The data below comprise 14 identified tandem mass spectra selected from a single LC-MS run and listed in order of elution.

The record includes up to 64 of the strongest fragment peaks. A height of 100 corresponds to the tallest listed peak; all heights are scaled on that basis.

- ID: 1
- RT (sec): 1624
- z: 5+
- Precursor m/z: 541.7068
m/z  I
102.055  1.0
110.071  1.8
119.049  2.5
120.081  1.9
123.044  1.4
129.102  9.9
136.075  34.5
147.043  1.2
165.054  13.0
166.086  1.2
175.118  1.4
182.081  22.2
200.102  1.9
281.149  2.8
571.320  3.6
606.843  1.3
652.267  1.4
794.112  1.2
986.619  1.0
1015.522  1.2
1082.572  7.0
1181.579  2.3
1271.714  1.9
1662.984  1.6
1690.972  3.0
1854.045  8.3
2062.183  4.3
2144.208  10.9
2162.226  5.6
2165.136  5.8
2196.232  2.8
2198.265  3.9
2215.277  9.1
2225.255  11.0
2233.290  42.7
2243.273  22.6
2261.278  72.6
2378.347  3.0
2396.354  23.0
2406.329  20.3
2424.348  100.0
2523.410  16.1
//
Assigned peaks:
182.081 → y1
281.149 → y2
200.102 → b2
571.320 → b5
2162.226 → b18
2261.278 → b19
2424.348 → b20
2523.410 → b21
2144.208 → b18-H2O
2243.273 → b19-H2O
2406.329 → b20-H2O
2233.290 → a19
2396.354 → a20
102.055 → imm(E)
136.075 → imm(Y)
Proposed sequence: AQKKDGKKRKRSRKESYSVYVY
Assignment confidence: 0.90
Molecular formula: C119H198N38O34
Calculated mass: 2703.4933 Da
Error: +1.6 ppm
Bond coverage: 6 of 21

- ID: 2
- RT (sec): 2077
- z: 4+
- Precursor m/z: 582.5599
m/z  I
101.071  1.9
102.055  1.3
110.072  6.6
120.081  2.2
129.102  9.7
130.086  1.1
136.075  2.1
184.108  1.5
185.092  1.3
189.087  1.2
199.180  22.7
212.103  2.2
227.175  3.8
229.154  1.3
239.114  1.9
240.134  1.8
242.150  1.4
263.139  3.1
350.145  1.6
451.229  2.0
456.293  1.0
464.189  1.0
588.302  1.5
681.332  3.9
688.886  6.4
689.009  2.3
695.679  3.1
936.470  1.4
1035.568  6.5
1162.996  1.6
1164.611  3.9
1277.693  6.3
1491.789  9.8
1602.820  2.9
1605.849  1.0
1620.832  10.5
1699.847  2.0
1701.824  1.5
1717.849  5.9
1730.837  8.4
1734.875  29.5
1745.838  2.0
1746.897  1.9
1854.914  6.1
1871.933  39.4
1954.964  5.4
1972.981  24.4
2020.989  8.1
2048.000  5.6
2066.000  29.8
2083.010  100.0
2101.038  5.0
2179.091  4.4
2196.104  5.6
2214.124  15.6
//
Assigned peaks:
1035.568 → y8
1164.611 → y9
1277.693 → y10
688.886 → y11++
1491.789 → y12
1620.832 → y13
1734.875 → y14
1871.933 → y15
936.470 → y15++
1972.981 → y16
2101.038 → y17
2214.124 → y18
227.175 → b2
1602.820 → y13-H2O
1717.849 → y14-NH3
1854.914 → y15-NH3
1954.964 → y16-H2O
2196.104 → y18-H2O
199.180 → a2
239.114 → int TH
242.150 → int IQ
101.071 → imm(Q)
102.055 → imm(E)
110.072 → imm(H)
136.075 → imm(Y)
Proposed sequence: LIQTHNEDVLEYKRRNGLE
Assignment confidence: 0.99
Molecular formula: C100H163N31O33
Calculated mass: 2326.2030 Da
Error: +3.2 ppm
Bond coverage: 11 of 18

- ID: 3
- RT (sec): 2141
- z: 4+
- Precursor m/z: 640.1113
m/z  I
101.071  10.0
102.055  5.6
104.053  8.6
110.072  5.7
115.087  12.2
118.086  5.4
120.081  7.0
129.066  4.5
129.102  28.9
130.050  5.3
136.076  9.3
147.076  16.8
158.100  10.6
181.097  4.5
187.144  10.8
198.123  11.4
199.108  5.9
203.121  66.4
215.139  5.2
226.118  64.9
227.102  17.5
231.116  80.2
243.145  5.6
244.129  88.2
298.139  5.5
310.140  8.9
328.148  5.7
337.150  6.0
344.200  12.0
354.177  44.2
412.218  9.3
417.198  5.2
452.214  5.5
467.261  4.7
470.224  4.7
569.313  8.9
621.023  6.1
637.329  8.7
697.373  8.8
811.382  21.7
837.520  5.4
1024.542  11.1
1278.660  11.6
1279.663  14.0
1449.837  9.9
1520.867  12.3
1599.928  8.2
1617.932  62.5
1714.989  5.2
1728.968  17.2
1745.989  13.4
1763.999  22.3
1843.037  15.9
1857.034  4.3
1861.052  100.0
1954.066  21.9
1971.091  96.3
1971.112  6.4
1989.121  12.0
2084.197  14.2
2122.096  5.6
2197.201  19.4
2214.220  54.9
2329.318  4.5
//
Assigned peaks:
147.076 → y1
244.129 → y2
412.218 → y4
637.329 → y6
1024.542 → y10
1763.999 → y17
1861.052 → y18
621.023 → y18+++
1989.121 → y19
2214.220 → y21
231.116 → b2
344.200 → b3
569.313 → b5
697.373 → b6
129.066 → y1-H2O
130.050 → y1-NH3
226.118 → y2-H2O
227.102 → y2-NH3
298.139 → y3-NH3
1745.989 → y17-H2O
1843.037 → y18-H2O
1971.112 → y19-H2O
2197.201 → y21-NH3
203.121 → a2
187.144 → int LT-CO
215.139 → int LT
354.177 → int PQQ
467.261 → int IPQQ
101.071 → imm(Q)
104.053 → imm(M)
Proposed sequence: MVIPQQPPLTATKKSATKPQPAPQ
Assignment confidence: 0.90
Molecular formula: C114H193N31O33S
Calculated mass: 2556.4098 Da
Error: +2.5 ppm
Bond coverage: 10 of 23

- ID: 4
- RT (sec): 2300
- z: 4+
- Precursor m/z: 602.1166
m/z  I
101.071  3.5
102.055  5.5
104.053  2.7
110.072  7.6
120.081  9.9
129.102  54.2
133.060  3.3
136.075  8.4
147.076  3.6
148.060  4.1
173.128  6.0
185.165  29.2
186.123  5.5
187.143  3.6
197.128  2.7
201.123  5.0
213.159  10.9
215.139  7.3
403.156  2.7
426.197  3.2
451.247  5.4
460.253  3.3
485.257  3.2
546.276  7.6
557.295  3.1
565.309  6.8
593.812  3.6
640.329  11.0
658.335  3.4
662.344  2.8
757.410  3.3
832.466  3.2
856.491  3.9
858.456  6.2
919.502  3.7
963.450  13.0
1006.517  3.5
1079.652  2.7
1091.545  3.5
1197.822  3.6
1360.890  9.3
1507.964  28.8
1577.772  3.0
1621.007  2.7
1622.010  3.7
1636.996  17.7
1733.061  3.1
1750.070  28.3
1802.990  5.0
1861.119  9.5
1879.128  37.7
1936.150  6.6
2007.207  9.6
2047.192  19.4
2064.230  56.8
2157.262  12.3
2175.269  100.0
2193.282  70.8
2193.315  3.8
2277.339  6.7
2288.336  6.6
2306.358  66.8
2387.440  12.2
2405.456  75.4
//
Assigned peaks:
1197.822 → y10
1360.890 → y11
1507.964 → y12
1636.996 → y13
1750.070 → y14
1879.128 → y15
2007.207 → y16
2064.230 → y17
2193.282 → y18
2306.358 → y19
213.159 → b2
129.102 → y1-H2O
186.123 → y2-H2O
1733.061 → y14-NH3
1861.119 → y15-H2O
2047.192 → y17-NH3
2175.269 → y18-H2O
2288.336 → y19-H2O
185.165 → a2
102.055 → imm(E)
120.081 → imm(F)
136.075 → imm(Y)
Proposed sequence: VLEGKELEFYLRKIKARKGK
Assignment confidence: 0.99
Molecular formula: C111H189N31O28
Calculated mass: 2404.4318 Da
Error: +2.3 ppm
Bond coverage: 10 of 19

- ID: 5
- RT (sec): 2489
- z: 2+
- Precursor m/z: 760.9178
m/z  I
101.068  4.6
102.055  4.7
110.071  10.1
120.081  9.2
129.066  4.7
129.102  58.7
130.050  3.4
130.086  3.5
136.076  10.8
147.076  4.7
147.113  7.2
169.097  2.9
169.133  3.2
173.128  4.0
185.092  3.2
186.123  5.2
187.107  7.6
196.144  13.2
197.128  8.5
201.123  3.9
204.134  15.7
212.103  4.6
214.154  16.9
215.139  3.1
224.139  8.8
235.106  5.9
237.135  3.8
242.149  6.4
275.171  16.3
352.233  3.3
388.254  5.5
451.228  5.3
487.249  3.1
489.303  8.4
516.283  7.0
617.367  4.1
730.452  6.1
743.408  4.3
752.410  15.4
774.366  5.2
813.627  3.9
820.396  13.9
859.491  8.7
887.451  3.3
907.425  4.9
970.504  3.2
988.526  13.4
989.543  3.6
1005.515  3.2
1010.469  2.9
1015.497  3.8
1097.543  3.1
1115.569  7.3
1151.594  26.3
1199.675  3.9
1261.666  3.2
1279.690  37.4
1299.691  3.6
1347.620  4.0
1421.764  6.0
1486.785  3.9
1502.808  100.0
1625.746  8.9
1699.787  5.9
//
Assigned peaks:
147.113 → y1
204.134 → y2
275.171 → y3
388.254 → y4
489.303 → y5
617.367 → y6
730.452 → y7
859.491 → y8
988.526 → y9
1151.594 → y10
1279.690 → y11
242.149 → b2
129.102 → y1-H2O
130.086 → y1-NH3
186.123 → y2-H2O
187.107 → y2-NH3
1261.666 → y11-H2O
224.139 → b2-H2O
352.233 → b3-H2O
516.283 → b4-NH3
774.366 → b6-NH3
887.451 → b7-NH3
1115.569 → b9-H2O
1299.691 → b11-H2O
214.154 → a2
752.410 → precursor-NH3++
129.066 → int AG
197.128 → int TL-H2O
215.139 → int TL
102.055 → imm(E)
136.076 → imm(Y)
Proposed sequence: QIKYEELQTLAGK
Assignment confidence: 0.99
Molecular formula: C68H113N17O22
Calculated mass: 1519.8246 Da
Error: -2.3 ppm
Bond coverage: 11 of 12

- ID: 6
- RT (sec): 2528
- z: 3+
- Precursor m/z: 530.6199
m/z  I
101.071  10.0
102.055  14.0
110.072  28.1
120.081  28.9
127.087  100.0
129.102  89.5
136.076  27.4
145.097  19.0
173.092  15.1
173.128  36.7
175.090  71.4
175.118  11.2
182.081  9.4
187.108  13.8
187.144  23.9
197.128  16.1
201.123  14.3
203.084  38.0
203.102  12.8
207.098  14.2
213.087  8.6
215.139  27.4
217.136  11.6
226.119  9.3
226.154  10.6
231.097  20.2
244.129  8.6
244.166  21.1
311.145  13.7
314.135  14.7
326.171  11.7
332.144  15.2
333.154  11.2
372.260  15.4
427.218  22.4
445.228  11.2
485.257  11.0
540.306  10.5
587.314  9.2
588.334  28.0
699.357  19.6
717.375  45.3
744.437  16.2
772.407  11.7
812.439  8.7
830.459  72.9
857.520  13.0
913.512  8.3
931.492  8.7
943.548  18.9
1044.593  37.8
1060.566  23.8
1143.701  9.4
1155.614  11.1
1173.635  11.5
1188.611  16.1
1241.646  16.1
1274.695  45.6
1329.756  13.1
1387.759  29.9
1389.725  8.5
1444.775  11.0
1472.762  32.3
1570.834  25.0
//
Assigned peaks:
244.166 → y2
372.260 → y3
588.334 → y5
717.375 → y6
830.459 → y7
943.548 → y8
1044.593 → y9
1173.635 → y10
587.314 → y10++
1274.695 → y11
1387.759 → y12
203.084 → b2
129.102 → y1-H2O
226.154 → y2-H2O
1155.614 → y10-H2O
175.090 → a2
314.135 → int TET-H2O
332.144 → int TET
445.228 → int ITET
102.055 → imm(E)
Proposed sequence: AMITETIIETDKPK
Assignment confidence: 0.99
Molecular formula: C69H120N16O24S
Calculated mass: 1588.8382 Da
Error: -0.2 ppm
Bond coverage: 10 of 13

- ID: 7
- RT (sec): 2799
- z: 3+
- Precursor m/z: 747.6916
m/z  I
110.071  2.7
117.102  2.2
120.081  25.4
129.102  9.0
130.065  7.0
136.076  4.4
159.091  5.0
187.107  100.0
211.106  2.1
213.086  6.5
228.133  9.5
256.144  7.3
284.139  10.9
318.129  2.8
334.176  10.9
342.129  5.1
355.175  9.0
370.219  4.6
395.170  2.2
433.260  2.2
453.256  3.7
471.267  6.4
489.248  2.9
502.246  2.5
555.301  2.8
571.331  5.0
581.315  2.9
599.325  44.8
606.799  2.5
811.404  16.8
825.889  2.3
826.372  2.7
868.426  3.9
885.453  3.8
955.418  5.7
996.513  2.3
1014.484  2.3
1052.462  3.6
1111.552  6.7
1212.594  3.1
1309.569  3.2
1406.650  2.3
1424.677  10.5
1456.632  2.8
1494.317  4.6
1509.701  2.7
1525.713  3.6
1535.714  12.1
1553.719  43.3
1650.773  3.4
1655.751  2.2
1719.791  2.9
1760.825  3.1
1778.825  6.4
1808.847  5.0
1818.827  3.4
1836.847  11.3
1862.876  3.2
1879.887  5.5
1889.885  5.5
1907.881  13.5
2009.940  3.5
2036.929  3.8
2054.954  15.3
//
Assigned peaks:
187.107 → y2
334.176 → y3
370.219 → b4
471.267 → b5
599.325 → b6
811.404 → b8
868.426 → b9
996.513 → b10
1111.552 → b11
1212.594 → b12
606.799 → b12++
1424.677 → b14
1553.719 → b15
1650.773 → b16
825.889 → b16++
1836.847 → b17
1907.881 → b18
2054.954 → b19
453.256 → b5-H2O
581.315 → b6-H2O
1535.714 → b15-H2O
1818.827 → b17-H2O
1889.885 → b18-H2O
2036.929 → b19-H2O
571.331 → a6
1525.713 → a15
1808.847 → a17
1879.887 → a18
213.086 → int PD
256.144 → int PW-CO
284.139 → int PW
342.129 → int PDE
355.175 → int PWA
502.246 → int PWAF
120.081 → imm(F)
159.091 → imm(W)
Proposed sequence: RAAATQPDGKDTPDEPWAFPA
Assignment confidence: 0.99
Molecular formula: C99H145N27O33
Calculated mass: 2240.0498 Da
Error: +1.4 ppm
Bond coverage: 14 of 20

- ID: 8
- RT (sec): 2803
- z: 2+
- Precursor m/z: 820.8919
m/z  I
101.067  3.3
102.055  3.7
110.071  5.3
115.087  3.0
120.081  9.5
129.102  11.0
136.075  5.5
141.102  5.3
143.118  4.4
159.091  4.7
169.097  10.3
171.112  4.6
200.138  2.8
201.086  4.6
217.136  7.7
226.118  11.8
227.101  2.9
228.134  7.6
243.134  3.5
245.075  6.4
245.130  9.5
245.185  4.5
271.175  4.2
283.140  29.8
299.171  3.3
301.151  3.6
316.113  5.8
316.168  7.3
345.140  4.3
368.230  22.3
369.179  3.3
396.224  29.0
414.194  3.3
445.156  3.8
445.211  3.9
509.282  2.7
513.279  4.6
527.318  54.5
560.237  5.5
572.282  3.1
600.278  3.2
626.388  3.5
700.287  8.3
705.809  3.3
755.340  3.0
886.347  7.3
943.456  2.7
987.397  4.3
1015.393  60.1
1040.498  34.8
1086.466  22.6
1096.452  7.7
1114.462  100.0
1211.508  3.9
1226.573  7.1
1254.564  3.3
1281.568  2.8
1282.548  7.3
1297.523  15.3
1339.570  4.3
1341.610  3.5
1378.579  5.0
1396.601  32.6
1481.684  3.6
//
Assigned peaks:
245.185 → y2
527.318 → y6
626.388 → y7
700.287 → b6
886.347 → b8
1015.393 → b9
1114.462 → b10
1211.508 → b11
1282.548 → b12
1339.570 → b13
1396.601 → b14
755.340 → b15++
1096.452 → b10-H2O
1378.579 → b14-H2O
987.397 → a9
1086.466 → a10
141.102 → int PA-CO
143.118 → int GI-CO
169.097 → int PA
171.112 → int GI
226.118 → int PAG
228.134 → int GGI
245.075 → int ED
283.140 → int PAGG
299.171 → int AGGI
316.113 → int GEE
396.224 → int PAGGI
102.055 → imm(E)
Proposed sequence: SPDREDGEEVPAGGIL
Assignment confidence: 0.99
Molecular formula: C68H109N19O28
Calculated mass: 1639.7689 Da
Error: +0.2 ppm
Bond coverage: 9 of 15

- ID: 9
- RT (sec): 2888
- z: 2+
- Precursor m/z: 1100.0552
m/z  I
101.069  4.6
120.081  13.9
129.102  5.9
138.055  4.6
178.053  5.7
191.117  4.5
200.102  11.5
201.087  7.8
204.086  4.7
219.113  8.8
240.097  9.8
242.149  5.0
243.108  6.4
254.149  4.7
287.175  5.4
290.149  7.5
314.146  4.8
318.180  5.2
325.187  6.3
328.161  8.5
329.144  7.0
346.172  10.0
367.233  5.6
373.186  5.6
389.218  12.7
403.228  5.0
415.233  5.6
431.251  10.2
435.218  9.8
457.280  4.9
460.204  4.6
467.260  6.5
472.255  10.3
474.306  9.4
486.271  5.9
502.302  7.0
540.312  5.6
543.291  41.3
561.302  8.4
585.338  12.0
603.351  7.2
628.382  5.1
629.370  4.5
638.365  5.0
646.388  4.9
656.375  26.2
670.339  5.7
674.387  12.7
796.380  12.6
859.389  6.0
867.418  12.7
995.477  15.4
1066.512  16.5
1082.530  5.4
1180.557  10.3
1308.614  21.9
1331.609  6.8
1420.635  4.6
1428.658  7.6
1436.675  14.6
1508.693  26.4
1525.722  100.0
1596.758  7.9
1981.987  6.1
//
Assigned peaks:
346.172 → y3
859.389 → y8
1331.609 → y13
1428.658 → y14
1525.722 → y15
1596.758 → y16
219.113 → b2
389.218 → b4
502.302 → b5
603.351 → b6
674.387 → b7
1981.987 → b20
200.102 → y2-H2O
201.087 → y2-NH3
328.161 → y3-H2O
329.144 → y3-NH3
1508.693 → y15-NH3
585.338 → b6-H2O
656.375 → b7-H2O
191.117 → a2
474.306 → a5
646.388 → a7
243.108 → int NQ
314.146 → int QAN
318.180 → int FLG
467.260 → int PPGSK
120.081 → imm(F)
Proposed sequence: AFLGLTAPPGSKEAEAQANQQA
Assignment confidence: 0.90
Molecular formula: C95H151N27O33
Calculated mass: 2198.0968 Da
Error: -0.4 ppm
Bond coverage: 10 of 21

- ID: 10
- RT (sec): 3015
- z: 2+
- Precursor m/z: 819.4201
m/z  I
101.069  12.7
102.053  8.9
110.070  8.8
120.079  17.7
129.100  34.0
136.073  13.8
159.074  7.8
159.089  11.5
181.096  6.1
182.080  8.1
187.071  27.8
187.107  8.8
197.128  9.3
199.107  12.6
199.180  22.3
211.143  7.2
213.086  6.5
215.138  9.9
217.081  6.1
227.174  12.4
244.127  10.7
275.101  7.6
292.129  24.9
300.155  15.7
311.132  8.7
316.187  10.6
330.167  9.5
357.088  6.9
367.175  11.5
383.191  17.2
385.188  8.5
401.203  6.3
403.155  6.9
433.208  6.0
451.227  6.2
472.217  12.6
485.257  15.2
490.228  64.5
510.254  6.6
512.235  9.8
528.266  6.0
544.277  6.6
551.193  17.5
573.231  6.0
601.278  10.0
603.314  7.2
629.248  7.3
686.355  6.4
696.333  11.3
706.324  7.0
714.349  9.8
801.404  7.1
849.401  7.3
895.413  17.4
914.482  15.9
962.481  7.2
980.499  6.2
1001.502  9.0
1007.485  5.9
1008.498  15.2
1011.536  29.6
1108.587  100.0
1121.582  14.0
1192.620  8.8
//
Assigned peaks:
227.174 → b2
485.257 → b4
895.413 → b8
1008.498 → b9
1121.582 → b10
1192.620 → b11
300.155 → y3-H2O
199.180 → a2
980.499 → a9
102.053 → imm(E)
110.070 → imm(H)
Proposed sequence: IIEESGEHIIAGAGEL
Assignment confidence: 0.90
Molecular formula: C71H116N18O26
Calculated mass: 1636.8308 Da
Error: -3.2 ppm
Bond coverage: 6 of 15

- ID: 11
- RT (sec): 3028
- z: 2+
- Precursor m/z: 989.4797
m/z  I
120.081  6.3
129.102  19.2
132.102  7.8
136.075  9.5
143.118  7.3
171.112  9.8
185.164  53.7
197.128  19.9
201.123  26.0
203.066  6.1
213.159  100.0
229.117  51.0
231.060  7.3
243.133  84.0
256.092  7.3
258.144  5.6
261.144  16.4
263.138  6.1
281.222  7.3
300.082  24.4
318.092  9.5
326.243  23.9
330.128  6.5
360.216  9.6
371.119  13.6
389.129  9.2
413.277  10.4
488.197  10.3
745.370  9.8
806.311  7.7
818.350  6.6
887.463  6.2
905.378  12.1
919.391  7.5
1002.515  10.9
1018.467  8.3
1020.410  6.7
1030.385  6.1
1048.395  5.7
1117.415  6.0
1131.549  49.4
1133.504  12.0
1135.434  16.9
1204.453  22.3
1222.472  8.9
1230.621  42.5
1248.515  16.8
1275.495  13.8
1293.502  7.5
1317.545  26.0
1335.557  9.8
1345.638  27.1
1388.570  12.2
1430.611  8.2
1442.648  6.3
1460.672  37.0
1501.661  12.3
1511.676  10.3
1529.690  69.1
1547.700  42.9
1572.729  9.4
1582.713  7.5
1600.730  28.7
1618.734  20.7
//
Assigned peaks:
132.102 → y1
261.144 → y2
360.216 → y3
213.159 → b2
326.243 → b3
413.277 → b4
1002.515 → b10
1131.549 → b11
1230.621 → b12
1345.638 → b13
1460.672 → b14
1547.700 → b15
1618.734 → b16
243.133 → y2-H2O
818.350 → y16-NH3++
1442.648 → b14-H2O
1529.690 → b15-H2O
1600.730 → b16-H2O
185.164 → a2
143.118 → int AV-CO
171.112 → int AV
201.123 → int IS
203.066 → int SD
229.117 → int EV
231.060 → int DD
258.144 → int SAV
300.082 → int SDD-H2O
318.092 → int SDD
330.128 → int VDD
389.129 → int DDSA
Proposed sequence: VLISSGKSDDEVDDSAVEL
Assignment confidence: 0.99
Molecular formula: C82H136N20O36
Calculated mass: 1976.9426 Da
Error: +1.1 ppm
Bond coverage: 12 of 18

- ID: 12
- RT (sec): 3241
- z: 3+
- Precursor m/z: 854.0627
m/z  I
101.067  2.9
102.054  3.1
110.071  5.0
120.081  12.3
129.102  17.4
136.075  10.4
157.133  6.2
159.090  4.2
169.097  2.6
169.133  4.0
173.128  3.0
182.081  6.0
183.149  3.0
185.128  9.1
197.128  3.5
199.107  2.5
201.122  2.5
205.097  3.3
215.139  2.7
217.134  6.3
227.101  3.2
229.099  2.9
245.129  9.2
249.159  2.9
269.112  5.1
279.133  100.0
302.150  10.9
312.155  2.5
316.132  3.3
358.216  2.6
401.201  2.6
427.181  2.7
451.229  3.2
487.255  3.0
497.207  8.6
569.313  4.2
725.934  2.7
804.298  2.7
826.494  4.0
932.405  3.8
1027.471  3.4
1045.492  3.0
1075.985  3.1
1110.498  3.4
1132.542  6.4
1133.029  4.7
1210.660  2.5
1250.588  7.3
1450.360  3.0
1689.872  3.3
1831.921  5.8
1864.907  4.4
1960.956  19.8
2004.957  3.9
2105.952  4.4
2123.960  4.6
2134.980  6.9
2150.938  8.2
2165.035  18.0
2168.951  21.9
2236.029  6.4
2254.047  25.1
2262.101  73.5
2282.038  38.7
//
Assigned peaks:
182.081 → y1
279.133 → y2
245.129 → b2
804.298 → b7
932.405 → b8
1045.492 → b9
2168.951 → b19
2282.038 → b20
1027.471 → b9-H2O
2150.938 → b19-H2O
1075.985 → b19-H2O++
217.134 → a2
2254.047 → a20
169.133 → int PV-CO
173.128 → int SI-CO
197.128 → int PV
201.122 → int SI
312.155 → int PVD
427.181 → int PVDD
102.054 → imm(E)
120.081 → imm(F)
136.075 → imm(Y)
Proposed sequence: FPVDDDDKIVGGYTC[Carbamidomethyl]RENSIPY
Assignment confidence: 0.90
Molecular formula: C112H166N28O39S
Calculated mass: 2559.1588 Da
Error: +2.9 ppm
Bond coverage: 7 of 21

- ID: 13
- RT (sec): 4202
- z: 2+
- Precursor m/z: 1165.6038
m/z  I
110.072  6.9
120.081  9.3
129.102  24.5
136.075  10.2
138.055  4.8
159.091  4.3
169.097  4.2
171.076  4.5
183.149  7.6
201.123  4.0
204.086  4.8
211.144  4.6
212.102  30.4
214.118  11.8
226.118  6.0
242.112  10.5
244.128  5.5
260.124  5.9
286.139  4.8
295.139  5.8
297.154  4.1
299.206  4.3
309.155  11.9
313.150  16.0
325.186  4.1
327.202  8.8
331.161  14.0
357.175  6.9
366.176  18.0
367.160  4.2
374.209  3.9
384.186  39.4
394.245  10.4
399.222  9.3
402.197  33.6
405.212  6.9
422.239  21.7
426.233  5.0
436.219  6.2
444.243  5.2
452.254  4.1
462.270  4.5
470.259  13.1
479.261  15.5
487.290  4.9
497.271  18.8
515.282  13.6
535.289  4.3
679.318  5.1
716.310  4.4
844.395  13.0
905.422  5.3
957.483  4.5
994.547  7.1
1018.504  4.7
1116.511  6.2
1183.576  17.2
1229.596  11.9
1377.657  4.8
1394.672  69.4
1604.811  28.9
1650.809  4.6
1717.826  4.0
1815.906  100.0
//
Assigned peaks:
844.395 → y6
957.483 → y7
1183.576 → y9
1394.672 → y11
1604.811 → y13
1815.906 → y15
260.124 → b3
331.161 → b4
402.197 → b5
515.282 → b6
1377.657 → y11-NH3
171.076 → b2-H2O
242.112 → b3-H2O
313.150 → b4-H2O
384.186 → b5-H2O
497.271 → b6-H2O
487.290 → a6
183.149 → int LP-CO
211.144 → int LP
212.102 → int PN
214.118 → int AAA
226.118 → int TAA-H2O
244.128 → int TAA
309.155 → int PNP
325.186 → int LPN
327.202 → int AAAL
422.239 → int LPNP
120.081 → imm(F)
136.075 → imm(Y)
Proposed sequence: STAAALPNPIPNPEIC[Carbamidomethyl]YNKLF
Assignment confidence: 0.90
Molecular formula: C106H164N26O31S
Calculated mass: 2329.1777 Da
Error: +6.6 ppm
Bond coverage: 9 of 20

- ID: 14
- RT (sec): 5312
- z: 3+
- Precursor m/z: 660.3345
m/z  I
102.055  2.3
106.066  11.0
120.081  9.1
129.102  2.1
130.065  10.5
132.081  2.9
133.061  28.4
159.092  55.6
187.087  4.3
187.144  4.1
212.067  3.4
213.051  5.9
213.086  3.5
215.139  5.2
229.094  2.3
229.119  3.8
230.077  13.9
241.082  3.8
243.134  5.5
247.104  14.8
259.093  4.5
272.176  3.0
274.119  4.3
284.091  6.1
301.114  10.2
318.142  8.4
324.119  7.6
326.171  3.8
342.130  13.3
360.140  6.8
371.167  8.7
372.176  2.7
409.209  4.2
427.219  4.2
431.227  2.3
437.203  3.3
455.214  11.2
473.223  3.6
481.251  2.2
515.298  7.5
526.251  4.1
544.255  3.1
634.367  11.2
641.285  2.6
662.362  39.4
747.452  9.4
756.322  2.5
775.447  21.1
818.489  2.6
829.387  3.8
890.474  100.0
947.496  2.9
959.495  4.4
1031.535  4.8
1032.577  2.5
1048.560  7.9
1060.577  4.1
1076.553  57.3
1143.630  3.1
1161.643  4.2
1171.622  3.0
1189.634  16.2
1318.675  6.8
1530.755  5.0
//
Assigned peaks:
133.061 → y1
247.104 → y2
318.142 → y3
431.227 → y4
515.298 → b5
662.362 → b6
775.447 → b7
890.474 → b8
1076.553 → b9
1189.634 → b10
1318.675 → b11
229.094 → y2-H2O
230.077 → y2-NH3
301.114 → y3-NH3
1171.622 → b10-H2O
1530.755 → b13-H2O
634.367 → a6
747.452 → a7
1048.560 → a9
1161.643 → a10
187.144 → int TI-CO
215.139 → int TI
229.119 → int ID
241.082 → int EE-H2O
243.134 → int IE
259.093 → int EE
342.130 → int EET-H2O
360.140 → int EET
372.176 → int IEE
473.223 → int IEET
102.055 → imm(E)
120.081 → imm(F)
159.092 → imm(W)
Proposed sequence: TRVSAFIDWIEETIANN
Assignment confidence: 0.99
Molecular formula: C88H135N23O29
Calculated mass: 1977.9796 Da
Error: +1.0 ppm
Bond coverage: 11 of 16

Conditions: This one is from Mus musculus. Note that the peptides were measured with no protease digestion. MS/MS acquired on Q Exactive.